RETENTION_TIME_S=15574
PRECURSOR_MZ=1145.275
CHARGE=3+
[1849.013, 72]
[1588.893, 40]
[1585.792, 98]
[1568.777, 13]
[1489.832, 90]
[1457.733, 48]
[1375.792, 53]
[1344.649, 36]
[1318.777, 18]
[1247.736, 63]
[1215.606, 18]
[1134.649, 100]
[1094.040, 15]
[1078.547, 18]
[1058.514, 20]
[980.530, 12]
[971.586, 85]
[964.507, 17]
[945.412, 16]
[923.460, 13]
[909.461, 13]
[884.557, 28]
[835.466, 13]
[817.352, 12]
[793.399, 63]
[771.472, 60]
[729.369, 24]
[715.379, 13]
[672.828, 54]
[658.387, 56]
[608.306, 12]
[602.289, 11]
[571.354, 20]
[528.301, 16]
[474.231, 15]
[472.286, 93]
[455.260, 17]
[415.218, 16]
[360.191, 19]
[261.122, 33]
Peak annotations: 1134.649 = y(10) | 1585.792 = b(14) | 472.286 = y(4) | 1489.832 = y(14) | 971.586 = y(9) | 1849.013 = y(17) | 1247.736 = y(11) | 793.399 = b(14)++ | 771.472 = y(7) | 658.387 = y(6) | 672.828 = b(12)++ | 1375.792 = y(13) | 1457.733 = b(13) | 1588.893 = y(15) | 1344.649 = b(12) | 261.122 = internal PY | 884.557 = y(8) | 729.369 = b(13)++ | 571.354 = y(5) | 1058.514 = b(19)++ | 360.191 = internal PYV | 1318.777 = y(12) | 1215.606 = b(11) | 1078.547 = b(10) | 455.260 = y(4)-NH3 | 964.507 = b(9) | 415.218 = b(4) | 528.301 = b(5) | 1094.040 = b(20)++ | 474.231 = internal PYVN | 923.460 = b(16)++ | 835.466 = b(8) | 1568.777 = b(14)-NH3 | 608.306 = b(11)++ | 980.530 = y(18)-NH3++ | 602.289 = internal PYVNGA
Likeliest peptide: VLSDLLGHENHEIQPYVNGALYSILSVPSIR
How sure: 99%
Modified residues: none; Calculated mass: 3432.8042 Da; Matched intensity: 96%; Cleavages seen: 21 of 30; Precursor neutral mass: 3432.803 Da; Stretches of unproven order: V1-D4, L6-H8, P15-Y16, P28-R31

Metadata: Species of origin: Homo sapiens. Sample details: material: eutopic endometrial stromal cells; clinical group: control (no endometriosis); method: SILAC spike-in standard, Q Exactive LC-MS/MS. Proteolysis was carried out with trypsin. Method used for fragmentation: HCD.